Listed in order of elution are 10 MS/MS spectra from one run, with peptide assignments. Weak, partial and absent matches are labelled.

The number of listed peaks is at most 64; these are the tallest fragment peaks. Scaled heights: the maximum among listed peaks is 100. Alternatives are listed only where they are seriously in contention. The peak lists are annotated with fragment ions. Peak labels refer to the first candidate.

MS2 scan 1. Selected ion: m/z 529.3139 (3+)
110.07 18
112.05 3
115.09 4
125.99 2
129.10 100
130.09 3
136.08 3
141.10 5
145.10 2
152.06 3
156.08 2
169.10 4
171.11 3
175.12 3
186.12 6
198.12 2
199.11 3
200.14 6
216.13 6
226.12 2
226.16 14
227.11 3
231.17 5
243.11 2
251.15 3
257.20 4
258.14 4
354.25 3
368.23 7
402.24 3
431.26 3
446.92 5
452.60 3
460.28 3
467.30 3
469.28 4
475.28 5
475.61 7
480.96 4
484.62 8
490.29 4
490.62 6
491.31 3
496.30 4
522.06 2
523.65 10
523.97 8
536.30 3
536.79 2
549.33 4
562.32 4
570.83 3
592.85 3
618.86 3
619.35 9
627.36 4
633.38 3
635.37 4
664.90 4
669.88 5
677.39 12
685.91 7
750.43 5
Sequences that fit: none found

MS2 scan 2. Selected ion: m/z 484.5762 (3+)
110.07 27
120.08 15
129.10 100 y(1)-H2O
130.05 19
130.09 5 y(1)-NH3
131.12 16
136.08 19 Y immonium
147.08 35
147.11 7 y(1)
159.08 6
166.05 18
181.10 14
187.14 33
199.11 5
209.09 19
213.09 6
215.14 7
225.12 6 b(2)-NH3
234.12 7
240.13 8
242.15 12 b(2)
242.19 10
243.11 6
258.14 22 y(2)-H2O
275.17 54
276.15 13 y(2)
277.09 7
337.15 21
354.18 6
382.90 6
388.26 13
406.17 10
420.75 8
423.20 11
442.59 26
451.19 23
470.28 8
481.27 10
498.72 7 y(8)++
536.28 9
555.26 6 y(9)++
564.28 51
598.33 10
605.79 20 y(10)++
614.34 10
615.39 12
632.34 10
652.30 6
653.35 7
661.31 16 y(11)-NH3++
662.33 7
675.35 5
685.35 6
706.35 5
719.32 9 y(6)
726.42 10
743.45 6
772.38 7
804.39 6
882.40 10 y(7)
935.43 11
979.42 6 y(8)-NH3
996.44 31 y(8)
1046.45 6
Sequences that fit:
1) LQTINYGRDDEK, probability 99%
Molecular formula: C61H98N18O23
Bond coverage: 7 of 11
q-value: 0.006
Protein's organism: Homo sapiens

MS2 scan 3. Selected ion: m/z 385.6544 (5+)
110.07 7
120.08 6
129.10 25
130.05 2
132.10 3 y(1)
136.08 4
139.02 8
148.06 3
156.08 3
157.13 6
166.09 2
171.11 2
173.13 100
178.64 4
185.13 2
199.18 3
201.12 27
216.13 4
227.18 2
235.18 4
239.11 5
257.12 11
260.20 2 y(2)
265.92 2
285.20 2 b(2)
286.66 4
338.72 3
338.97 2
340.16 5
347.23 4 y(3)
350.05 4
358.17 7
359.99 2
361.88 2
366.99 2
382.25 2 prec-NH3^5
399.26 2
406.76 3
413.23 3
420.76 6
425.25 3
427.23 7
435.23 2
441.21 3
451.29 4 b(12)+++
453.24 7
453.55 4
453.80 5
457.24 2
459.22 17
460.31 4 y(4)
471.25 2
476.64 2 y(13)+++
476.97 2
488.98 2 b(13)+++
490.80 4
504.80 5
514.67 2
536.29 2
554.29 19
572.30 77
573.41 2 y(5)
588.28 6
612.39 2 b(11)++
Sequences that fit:
1) RKVLGEKGKNIKIISKI, probability 80%

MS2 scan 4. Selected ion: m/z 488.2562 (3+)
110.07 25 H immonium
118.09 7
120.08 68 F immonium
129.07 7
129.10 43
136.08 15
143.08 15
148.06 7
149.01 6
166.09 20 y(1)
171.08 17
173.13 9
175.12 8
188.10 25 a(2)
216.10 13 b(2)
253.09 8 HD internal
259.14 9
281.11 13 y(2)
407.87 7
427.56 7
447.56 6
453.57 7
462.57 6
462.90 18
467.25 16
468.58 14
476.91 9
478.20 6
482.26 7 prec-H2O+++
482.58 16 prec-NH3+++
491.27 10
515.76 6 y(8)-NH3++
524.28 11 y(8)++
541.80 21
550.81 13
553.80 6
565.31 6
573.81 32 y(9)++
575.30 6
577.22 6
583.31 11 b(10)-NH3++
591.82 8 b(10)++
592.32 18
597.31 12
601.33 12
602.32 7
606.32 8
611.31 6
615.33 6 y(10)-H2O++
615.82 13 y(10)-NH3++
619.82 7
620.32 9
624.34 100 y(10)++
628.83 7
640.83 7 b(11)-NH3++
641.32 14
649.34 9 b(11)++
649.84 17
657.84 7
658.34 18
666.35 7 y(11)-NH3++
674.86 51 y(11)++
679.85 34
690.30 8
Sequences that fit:
1) NTTVGRIRFHDF, probability 98%
Molecular formula: C65H99N21O18
Bond coverage: 6 of 11
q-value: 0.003
Protein's organism: Homo sapiens

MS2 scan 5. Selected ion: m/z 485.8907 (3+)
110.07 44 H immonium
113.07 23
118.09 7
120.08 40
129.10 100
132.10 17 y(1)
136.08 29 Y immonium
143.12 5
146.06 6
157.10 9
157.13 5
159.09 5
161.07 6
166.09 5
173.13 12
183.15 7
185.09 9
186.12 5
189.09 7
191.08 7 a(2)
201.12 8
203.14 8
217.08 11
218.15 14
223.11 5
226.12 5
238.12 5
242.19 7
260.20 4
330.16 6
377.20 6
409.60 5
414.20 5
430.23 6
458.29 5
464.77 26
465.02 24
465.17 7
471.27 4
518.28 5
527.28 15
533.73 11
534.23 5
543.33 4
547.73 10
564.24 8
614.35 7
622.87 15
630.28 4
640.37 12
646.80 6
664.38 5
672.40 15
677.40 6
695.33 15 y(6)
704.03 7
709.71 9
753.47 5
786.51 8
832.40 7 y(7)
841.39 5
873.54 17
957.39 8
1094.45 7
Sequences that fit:
1) MSELYHPDDHVL, probability 70%

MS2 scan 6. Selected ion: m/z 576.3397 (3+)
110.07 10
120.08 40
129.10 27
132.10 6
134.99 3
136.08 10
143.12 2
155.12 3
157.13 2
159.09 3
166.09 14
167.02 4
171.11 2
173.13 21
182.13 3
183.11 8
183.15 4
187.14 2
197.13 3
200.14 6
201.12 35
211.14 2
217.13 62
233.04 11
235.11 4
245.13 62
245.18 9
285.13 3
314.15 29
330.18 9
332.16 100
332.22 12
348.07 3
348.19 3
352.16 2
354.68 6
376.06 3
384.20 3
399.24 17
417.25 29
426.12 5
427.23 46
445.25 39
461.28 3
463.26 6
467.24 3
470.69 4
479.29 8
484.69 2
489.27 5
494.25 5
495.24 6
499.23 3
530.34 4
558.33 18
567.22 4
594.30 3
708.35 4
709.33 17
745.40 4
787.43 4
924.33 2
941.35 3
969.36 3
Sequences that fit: unassigned

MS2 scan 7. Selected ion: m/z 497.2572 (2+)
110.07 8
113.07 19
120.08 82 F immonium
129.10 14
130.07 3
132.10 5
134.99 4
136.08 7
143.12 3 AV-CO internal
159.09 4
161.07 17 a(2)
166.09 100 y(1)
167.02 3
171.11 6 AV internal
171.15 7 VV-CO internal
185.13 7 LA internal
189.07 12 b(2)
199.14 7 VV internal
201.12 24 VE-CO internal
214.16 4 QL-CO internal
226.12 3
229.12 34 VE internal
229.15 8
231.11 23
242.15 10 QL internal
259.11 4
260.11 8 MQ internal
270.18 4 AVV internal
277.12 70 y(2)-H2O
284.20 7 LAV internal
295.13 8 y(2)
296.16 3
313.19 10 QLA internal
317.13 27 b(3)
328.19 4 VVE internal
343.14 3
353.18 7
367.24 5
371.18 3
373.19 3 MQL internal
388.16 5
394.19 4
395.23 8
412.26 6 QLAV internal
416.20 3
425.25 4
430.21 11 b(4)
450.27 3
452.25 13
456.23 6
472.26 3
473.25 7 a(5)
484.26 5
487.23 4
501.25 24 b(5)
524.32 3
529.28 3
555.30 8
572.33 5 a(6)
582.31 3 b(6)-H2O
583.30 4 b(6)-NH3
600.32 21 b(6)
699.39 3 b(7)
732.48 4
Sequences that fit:
1) GMQLAVVEF, probability 98%
Molecular formula: C45H72N10O13S
Bond coverage: 7 of 8
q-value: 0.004
Protein's organism: Homo sapiens

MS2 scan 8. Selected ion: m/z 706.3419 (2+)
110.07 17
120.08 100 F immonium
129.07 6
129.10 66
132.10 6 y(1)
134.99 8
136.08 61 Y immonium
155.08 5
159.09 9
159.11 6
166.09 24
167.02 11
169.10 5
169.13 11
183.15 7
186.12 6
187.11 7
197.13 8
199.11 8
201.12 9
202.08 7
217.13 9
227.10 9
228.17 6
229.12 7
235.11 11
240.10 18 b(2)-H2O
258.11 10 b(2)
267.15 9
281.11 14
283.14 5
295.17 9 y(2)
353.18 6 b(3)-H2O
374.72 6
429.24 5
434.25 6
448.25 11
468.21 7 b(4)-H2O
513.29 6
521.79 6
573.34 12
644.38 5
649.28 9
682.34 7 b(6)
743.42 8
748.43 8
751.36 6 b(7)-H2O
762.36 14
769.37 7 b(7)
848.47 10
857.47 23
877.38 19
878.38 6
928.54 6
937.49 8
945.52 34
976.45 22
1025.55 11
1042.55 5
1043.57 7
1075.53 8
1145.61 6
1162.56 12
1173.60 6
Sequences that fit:
1) EQLDPVSFSNYL, probability 90%
Molecular formula: C64H94N14O22
Bond coverage: 5 of 11
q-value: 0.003
Protein's organism: Homo sapiens

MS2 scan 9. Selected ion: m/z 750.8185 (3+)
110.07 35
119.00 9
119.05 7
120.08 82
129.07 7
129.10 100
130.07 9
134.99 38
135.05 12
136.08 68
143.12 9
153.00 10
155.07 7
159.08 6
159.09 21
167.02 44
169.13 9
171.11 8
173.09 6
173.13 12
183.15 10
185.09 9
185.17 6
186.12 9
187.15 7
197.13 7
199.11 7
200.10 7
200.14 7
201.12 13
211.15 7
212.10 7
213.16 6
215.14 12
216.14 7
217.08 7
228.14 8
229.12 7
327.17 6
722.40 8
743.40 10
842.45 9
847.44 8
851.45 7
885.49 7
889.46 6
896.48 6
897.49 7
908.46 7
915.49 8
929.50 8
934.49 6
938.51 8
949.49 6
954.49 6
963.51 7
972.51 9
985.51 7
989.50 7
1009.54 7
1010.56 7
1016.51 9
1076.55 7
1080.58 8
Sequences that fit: unknown

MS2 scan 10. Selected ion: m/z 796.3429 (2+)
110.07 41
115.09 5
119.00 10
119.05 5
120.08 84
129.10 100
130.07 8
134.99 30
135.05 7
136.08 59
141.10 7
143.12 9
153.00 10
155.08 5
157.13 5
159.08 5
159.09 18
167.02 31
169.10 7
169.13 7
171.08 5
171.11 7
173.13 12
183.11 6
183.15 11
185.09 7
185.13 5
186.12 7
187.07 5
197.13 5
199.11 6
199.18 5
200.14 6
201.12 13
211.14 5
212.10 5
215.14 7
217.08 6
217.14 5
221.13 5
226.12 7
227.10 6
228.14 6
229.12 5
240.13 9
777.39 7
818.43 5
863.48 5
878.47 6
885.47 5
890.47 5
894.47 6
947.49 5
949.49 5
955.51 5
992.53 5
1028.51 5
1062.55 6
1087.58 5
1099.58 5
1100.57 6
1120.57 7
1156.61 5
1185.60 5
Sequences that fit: unidentified

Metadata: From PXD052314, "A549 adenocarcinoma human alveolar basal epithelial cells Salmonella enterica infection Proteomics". Organisms in this study: Escherichia coli and Homo sapiens. Recorded for this sample: strain: A549; material: cells. Undigested sample; no protease applied. Note that the data were acquired on Orbitrap Exploris 480 with HCD fragmentation.